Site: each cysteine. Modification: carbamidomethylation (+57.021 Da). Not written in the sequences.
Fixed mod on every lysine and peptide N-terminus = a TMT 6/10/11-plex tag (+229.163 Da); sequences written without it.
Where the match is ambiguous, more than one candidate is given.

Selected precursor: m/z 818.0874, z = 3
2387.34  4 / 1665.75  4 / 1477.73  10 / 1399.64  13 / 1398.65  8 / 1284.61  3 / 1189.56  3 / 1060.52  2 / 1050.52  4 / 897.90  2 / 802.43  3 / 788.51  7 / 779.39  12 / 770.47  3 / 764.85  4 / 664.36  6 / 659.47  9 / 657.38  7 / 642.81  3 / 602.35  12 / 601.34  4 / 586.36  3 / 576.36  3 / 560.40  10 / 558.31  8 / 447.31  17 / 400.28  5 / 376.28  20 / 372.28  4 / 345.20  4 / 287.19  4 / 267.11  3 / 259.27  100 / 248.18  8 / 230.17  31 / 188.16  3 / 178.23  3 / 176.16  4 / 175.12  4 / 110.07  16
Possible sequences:
  YRDNNYLDDEHEVIAK 90%
Chemical formula: C102[13C]8H168N26[15N]2O35
Theoretical neutral mass: 2451.2436 Da
Mass error: -1.3 ppm
Intensity explained: 33%
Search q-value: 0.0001
Protein: Spore coat protein E (cotE, P14016)
Position in protein: 91-106
Protein's organism: Bacillus subtilis
Annotation:
mz,ion
376.28,y1
447.31,y2
560.40,y3
659.47,y4
788.51,y5
664.36,b3
1398.65,b9
110.07,immonium H
230.17,intact tag
Looks chimeric with: GLWSEEEEAK (2+, m/z 818.44): b2 400.28, y3 576.36, b3 586.36, b5 802.43, y7 1050.52, b7 1060.52, b8 1189.56

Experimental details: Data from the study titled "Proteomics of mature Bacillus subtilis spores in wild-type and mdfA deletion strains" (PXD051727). The sample material stems from Bacillus subtilis PY79. Conditions of this sample: strain: PY79; material: mature spores; extract: high pH reversed-phase peptide fraction; fraction: 3. The peptides come from proteins digested with trypsin. Spectra from Orbitrap Fusion.